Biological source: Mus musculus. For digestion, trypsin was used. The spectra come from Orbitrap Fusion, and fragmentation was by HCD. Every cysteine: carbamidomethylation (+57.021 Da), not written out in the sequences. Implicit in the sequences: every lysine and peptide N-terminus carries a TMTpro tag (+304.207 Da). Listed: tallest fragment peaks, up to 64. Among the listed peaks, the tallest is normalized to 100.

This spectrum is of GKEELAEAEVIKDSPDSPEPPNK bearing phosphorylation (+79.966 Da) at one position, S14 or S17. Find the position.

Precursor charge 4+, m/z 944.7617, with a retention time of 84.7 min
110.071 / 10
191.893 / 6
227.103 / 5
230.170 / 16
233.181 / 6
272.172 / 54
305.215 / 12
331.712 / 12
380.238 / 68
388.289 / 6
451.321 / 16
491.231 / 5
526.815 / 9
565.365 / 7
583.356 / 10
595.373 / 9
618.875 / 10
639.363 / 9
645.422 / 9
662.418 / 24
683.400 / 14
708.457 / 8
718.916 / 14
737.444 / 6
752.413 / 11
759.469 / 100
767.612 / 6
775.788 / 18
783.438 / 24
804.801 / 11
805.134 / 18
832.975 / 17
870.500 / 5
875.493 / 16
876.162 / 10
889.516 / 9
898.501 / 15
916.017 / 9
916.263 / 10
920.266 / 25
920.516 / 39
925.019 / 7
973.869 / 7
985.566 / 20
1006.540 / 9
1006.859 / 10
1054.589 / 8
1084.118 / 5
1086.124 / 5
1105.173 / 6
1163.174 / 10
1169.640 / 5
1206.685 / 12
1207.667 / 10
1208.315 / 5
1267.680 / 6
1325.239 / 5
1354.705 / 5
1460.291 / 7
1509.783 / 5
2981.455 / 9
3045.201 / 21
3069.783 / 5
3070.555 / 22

b14+++ at 804.801, b16+++ at 875.493 and b14++ at 1206.685 will fit S17 but will not fit S14. So it is S17: GKEELAEAEVIKDSPDS[Phospho]PEPPNK.

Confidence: highly likely, 90%
Also possible: GKEELAEAEVIKDS[Phospho]PDSPEPPNK (less likely, 5%)
Annotation (first sequence):
- 227.103: internal PE
- 305.215: cleaved tag
- 331.712: y3++
- 380.238: y4++
- 451.321: y1
- 526.815: b4++
- 565.365: y2
- 583.356: b5++
- 618.875: b6++
- 662.418: y3
- 683.400: b7++
- 718.916: b8++
- 737.444: b12+++
- 759.469: y4
- 775.788: b13+++
- 783.438: b9++
- 804.801: b14+++
- 805.134: b14+++ isotope
- 832.975: b10++
- 870.500: y5-H2O
- 875.493: b16+++
- 889.516: b11++
- 920.266: prec-H3PO4++++
- 920.516: prec-H3PO4++++ isotope
- 985.566: y6
- 1054.589: y7-H3PO4
- 1163.174: b13++
- 1206.685: b14++
- 1460.291: b19-H3PO4++